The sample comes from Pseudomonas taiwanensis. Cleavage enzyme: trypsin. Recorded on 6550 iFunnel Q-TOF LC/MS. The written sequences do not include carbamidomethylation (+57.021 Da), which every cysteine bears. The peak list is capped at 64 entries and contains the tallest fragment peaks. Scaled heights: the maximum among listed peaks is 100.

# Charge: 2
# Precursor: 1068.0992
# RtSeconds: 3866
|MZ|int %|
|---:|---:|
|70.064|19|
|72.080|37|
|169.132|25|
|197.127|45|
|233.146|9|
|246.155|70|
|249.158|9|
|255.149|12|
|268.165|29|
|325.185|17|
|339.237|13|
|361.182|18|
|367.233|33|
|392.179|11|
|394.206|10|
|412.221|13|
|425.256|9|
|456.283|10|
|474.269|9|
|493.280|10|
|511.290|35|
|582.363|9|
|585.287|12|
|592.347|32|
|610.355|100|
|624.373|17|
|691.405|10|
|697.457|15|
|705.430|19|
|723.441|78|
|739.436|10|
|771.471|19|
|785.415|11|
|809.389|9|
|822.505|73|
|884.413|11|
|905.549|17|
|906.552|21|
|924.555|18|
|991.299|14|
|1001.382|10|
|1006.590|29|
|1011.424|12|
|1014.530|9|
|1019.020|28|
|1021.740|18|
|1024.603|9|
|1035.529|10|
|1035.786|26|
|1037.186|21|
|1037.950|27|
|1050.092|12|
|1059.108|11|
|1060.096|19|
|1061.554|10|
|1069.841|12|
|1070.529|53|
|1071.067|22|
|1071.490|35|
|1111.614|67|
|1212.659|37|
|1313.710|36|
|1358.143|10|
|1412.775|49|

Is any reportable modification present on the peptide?
No modification to report.

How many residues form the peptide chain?
It has 21 residues.

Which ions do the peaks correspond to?
ion	m/z
y2 +AR	246.155
y3 +D	361.182
y4 +L	474.269
y7 +LAL	771.471
y10 +PQD	1111.614
y11 +T	1212.659
y12 +T	1313.710
y13 +V	1412.775
b2 +VP	197.127
b4 +VA	367.233
b6 +GS	511.290
b7 +V	610.355
b8 +I	723.441
b9 +V	822.505
b11 +TT	1024.603
b6-H2O	493.280
b7-H2O	592.347
b8-H2O	705.430
b10-H2O	905.549
b11-H2O	1006.590
a2	169.132
a4	339.237
a7	582.363
parent-H2O++	1059.108
internal PVA	268.165
internal PVAG	325.185
internal PVAGS	412.221
P immonium	70.064
V immonium	72.080

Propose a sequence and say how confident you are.
* VPVAGSVIVTTPQDLALLDAR - very strong, 98%

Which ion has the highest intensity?
m/z 610.355 is b7: the first 7 residues (VPVAGSV), charge 1+.

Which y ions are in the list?
y2, y3, y4, y7, y10, y11, y12 and y13.

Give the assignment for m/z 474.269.
The peak at m/z 474.269 is assigned to y4, which represents the last 4 residues (LDAR), charge 1+.

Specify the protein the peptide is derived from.
Iron-sulfur cluster carrier protein (apbC, A0ABR6VCB3), residues 231 to 251.